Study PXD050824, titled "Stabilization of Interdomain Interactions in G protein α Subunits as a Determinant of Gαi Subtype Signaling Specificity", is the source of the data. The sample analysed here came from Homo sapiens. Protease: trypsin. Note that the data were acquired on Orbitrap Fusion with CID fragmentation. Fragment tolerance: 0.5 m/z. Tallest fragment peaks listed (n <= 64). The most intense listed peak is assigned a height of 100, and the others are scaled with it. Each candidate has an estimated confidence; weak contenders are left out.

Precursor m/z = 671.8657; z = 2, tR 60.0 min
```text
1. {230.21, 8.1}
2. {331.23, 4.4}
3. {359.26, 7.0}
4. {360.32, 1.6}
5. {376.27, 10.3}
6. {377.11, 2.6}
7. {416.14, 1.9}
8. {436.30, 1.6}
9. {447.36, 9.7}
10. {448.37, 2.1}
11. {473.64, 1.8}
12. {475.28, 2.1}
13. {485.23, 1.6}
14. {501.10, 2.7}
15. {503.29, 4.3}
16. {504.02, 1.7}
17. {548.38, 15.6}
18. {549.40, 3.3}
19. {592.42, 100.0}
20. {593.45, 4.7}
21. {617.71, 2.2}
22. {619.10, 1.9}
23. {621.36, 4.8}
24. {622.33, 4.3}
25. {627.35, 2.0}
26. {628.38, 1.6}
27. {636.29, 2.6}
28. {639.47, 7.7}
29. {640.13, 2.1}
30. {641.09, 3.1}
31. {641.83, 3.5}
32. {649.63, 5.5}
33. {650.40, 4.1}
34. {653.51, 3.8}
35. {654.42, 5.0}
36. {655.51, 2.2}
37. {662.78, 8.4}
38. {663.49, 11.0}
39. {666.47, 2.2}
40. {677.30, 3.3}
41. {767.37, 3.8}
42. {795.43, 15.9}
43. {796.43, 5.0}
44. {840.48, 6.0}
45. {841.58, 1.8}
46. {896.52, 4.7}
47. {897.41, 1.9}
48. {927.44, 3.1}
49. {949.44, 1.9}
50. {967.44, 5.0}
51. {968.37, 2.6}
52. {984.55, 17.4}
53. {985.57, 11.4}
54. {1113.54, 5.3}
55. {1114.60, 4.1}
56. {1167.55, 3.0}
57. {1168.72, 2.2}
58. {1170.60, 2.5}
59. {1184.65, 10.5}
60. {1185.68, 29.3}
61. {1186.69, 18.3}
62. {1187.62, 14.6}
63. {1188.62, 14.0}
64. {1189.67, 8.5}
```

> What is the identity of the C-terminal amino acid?
It is lysine (K).

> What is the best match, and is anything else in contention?
[+229.1629]-EGSYETAK[+229.1629]
Conf.: confident
Other possibilities: none

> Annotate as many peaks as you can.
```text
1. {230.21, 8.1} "n/a"
2. {331.23, 4.4} "a1"
3. {359.26, 7.0} "n/a"
4. {360.32, 1.6} "n/a"
5. {376.27, 10.3} "y1"
6. {377.11, 2.6} "y1 13C"
7. {416.14, 1.9} "n/a"
8. {436.30, 1.6} "n/a"
9. {447.36, 9.7} "y2"
10. {448.37, 2.1} "y2 13C"
11. {473.64, 1.8} "n/a"
12. {475.28, 2.1} "a3"
13. {485.23, 1.6} "b3-18"
14. {501.10, 2.7} "n/a"
15. {503.29, 4.3} "b3"
16. {504.02, 1.7} "n/a"
17. {548.38, 15.6} "y3"
18. {549.40, 3.3} "y3 13C"
19. {592.42, 100.0} "n/a"
20. {593.45, 4.7} "n/a"
21. {617.71, 2.2} "n/a"
22. {619.10, 1.9} "n/a"
23. {621.36, 4.8} "n/a"
24. {622.33, 4.3} "n/a"
25. {627.35, 2.0} "n/a"
26. {628.38, 1.6} "n/a"
27. {636.29, 2.6} "n/a"
28. {639.47, 7.7} "n/a"
29. {640.13, 2.1} "n/a"
30. {641.09, 3.1} "n/a"
31. {641.83, 3.5} "n/a"
32. {649.63, 5.5} "n/a"
33. {650.40, 4.1} "n/a"
34. {653.51, 3.8} "n/a"
35. {654.42, 5.0} "n/a"
36. {655.51, 2.2} "n/a"
37. {662.78, 8.4} "parent-18^2"
38. {663.49, 11.0} "n/a"
39. {666.47, 2.2} "b4"
40. {677.30, 3.3} "n/a"
41. {767.37, 3.8} "a5"
42. {795.43, 15.9} "b5"
43. {796.43, 5.0} "b5 13C"
44. {840.48, 6.0} "y5"
45. {841.58, 1.8} "y5 13C"
46. {896.52, 4.7} "b6"
47. {897.41, 1.9} "b6 13C"
48. {927.44, 3.1} "y6"
49. {949.44, 1.9} "b7-18"
50. {967.44, 5.0} "b7"
51. {968.37, 2.6} "b7 13C"
52. {984.55, 17.4} "y7"
53. {985.57, 11.4} "y7 13C"
54. {1113.54, 5.3} "n/a"
55. {1114.60, 4.1} "n/a"
56. {1167.55, 3.0} "n/a"
57. {1168.72, 2.2} "n/a"
58. {1170.60, 2.5} "n/a"
59. {1184.65, 10.5} "n/a"
60. {1185.68, 29.3} "n/a"
61. {1186.69, 18.3} "n/a"
62. {1187.62, 14.6} "n/a"
63. {1188.62, 14.0} "n/a"
64. {1189.67, 8.5} "n/a"
```

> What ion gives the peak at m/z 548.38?
m/z 548.38 is labelled y3, which refers to the last 3 residues (TAK), charge 1+.

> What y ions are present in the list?
y1, y2, y3, y5, y6 and y7.